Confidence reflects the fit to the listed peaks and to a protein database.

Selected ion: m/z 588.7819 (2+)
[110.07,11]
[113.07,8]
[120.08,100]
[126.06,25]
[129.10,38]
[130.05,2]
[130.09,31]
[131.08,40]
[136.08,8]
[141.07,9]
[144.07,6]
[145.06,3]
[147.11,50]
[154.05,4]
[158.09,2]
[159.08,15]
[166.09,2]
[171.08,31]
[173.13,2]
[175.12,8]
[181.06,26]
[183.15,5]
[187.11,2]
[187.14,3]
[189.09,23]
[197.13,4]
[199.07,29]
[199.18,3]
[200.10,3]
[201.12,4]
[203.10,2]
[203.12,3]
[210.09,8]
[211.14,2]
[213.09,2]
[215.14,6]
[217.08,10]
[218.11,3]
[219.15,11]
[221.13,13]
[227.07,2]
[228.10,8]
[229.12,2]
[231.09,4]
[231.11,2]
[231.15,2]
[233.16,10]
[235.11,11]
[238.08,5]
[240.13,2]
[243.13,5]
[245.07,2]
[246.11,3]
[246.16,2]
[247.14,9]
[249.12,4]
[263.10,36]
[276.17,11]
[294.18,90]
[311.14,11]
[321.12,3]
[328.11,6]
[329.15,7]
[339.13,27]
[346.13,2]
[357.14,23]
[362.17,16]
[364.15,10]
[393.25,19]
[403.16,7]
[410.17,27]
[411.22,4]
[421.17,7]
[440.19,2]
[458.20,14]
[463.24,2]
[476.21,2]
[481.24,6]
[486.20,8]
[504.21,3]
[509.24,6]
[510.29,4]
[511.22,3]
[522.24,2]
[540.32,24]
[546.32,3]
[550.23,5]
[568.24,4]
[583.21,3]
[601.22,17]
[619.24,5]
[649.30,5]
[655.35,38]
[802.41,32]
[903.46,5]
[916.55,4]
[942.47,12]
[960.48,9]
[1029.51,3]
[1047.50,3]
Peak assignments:
* 147.11 = y1 +K
* 294.18 = y2 +F
* 393.25 = y3 +V
* 540.32 = y4 +F
* 655.35 = y5 +D
* 802.41 = y6 +F
* 903.46 = y7 +T
* 960.48 = y8 +G
* 1047.50 = y9 +S
* 217.08 = b2 +ES
* 129.10 = y1-H2O
* 130.09 = y1-NH3
* 276.17 = y2-H2O
* 942.47 = y8-H2O
* 1029.51 = y9-H2O
* 199.07 = b2-H2O
* 357.14 = b4-H2O
* 504.21 = b5-H2O
* 619.24 = b6-H2O
* 189.09 = a2
* 246.11 = a3
* 131.08 = int GT-CO
* 141.07 = int GT-H2O
* 145.06 = int SG
* 159.08 = int GT
* 219.15 = int FV-CO
* 221.13 = int TF-CO
* 231.11 = int TF-H2O
* 235.11 = int FD-CO
* 247.14 = int FV
* 249.12 = int TF
* 263.10 = int FD
* 362.17 = int DFV
* 364.15 = int TFD
* 410.17 = int FDF
* 421.17 = int GTFD
* 509.24 = int FDFV
* 511.22 = int TFDF
* 120.08 = immonium F
Sequences that fit:
1. ESGTFDFVFK: 0.99
Mods: none; Calculated mass: 1175.5499 Da; Mass error: -0.5 ppm; Share of listed intensity explained: 67%; Cleavages seen: 9 of 9; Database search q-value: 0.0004; Residues whose order the peaks leave open: none

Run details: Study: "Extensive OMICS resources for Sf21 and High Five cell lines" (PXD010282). Species in the dataset: Spodoptera frugiperda and Trichoplusia ni. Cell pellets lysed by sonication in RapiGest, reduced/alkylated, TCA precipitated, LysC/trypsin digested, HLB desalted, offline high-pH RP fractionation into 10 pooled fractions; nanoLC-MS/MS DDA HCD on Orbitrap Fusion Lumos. The sample: strain: Sf21; material: cells; extract: tryptic peptides, high pH reversed-phase prefractionated; method: MaxQuant Andromeda peak list, HCD FTMS. The digestion used trypsin. Fragment m/z values are singly charged equivalents where a charge could be assigned, and as recorded otherwise.